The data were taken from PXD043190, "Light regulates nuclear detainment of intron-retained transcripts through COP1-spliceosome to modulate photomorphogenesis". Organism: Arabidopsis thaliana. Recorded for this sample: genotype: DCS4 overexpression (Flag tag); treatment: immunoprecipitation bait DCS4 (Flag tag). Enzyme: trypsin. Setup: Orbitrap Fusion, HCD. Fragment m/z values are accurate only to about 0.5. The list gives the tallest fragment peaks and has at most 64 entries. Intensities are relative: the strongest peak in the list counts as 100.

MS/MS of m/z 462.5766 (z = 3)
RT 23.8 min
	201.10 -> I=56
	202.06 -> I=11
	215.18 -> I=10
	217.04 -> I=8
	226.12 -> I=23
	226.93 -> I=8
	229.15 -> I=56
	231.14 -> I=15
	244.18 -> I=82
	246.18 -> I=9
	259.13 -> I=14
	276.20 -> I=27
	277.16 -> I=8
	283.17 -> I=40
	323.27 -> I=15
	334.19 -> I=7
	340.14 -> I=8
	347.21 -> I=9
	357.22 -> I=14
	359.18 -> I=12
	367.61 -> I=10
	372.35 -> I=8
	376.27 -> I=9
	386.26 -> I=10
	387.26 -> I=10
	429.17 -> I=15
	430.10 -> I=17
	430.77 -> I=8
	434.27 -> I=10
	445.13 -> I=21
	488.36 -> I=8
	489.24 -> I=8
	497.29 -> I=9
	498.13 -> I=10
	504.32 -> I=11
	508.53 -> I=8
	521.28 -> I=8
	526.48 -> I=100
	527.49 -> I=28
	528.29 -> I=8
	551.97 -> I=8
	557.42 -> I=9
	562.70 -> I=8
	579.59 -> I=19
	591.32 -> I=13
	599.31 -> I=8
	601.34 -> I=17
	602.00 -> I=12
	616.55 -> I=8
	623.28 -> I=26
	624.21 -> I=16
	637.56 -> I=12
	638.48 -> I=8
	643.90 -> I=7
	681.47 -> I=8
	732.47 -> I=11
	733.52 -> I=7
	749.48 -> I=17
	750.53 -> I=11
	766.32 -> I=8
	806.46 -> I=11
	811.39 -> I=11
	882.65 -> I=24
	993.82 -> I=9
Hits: {"VEFQNNQPGKPK": "very strong, 99%"}
PTMs: none
Precursor error: -1.4 ppm
Backbone bonds with an ion: 9 of 11
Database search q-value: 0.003
Protein's organism: Arabidopsis thaliana
Neutral mass: 1384.708 Da
Specificity: one end was not made by the enzyme
Residues whose order the peaks leave open: P11-K12
Matched peaks: 526.48 is y5, 244.18 is y2, 201.10 is a2, 229.15 is b2, 527.49 is y5 M+1, 882.65 is y8, 226.12 is y2-H2O, 579.59 is y10 2+, 601.34 is b5-NH3, 429.17 is y4, 504.32 is b4, 732.47 is b6, 215.18 is y4 2+, 376.27 is b3, 430.77 is b7 2+, 372.35 is y3, 643.90 is y11 2+, 733.52 is b6 M+1